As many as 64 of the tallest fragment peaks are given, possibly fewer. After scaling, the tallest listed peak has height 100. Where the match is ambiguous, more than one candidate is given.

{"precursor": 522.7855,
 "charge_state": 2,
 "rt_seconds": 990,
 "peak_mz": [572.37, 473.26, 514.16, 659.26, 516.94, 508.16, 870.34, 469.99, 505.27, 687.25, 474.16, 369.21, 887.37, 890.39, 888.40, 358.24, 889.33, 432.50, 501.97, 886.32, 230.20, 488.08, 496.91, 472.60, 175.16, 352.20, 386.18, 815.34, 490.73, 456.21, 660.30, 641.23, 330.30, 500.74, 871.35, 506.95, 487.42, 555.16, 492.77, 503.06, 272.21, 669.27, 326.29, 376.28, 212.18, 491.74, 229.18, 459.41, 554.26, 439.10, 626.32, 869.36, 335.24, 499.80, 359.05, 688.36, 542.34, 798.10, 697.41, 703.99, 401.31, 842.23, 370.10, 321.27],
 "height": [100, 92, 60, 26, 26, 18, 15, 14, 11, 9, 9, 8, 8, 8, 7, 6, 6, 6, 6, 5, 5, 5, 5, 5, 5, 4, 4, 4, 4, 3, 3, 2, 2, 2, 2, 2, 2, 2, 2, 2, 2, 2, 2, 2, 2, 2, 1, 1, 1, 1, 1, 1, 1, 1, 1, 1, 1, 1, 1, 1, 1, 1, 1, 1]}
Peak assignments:
m/z 175.16: y1
m/z 386.18: y3
m/z 687.25: y6
m/z 358.24: b1
m/z 659.26: b4
m/z 870.34: b6
m/z 369.21: y3-NH3
m/z 330.30: a1
m/z 473.26: y4 or b2
m/z 572.37: y5 or b3
m/z 514.16: precursor-H2O++
m/z 359.05: b1 isotope
m/z 370.10: y3-NH3 isotope
m/z 660.30: b4 isotope
m/z 688.36: y6 isotope
m/z 871.35: b6 isotope
Assignment: (+229.16)-QDVSPNR
Posterior probability: 90%
Mods: a TMT 6/10/11-plex tag on the N-terminus | Theoretical neutral mass: 1043.5563 Da | Precursor error: +0.2 ppm | Bonds covered: 3 of 6 | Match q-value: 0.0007 | Taxon: Mus musculus

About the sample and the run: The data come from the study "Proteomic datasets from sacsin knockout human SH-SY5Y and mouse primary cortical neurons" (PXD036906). Taxon: Mus musculus. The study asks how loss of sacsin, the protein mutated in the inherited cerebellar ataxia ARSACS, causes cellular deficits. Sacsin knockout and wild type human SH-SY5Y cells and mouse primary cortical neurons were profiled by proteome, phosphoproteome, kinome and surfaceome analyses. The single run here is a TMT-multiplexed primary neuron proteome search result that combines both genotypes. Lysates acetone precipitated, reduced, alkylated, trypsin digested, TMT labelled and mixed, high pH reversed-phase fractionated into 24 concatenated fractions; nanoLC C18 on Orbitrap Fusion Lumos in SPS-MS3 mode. Cleavage enzyme: trypsin. The data were collected using CID fragmentation. MS2 resolution: low (0.5 m/z tolerance).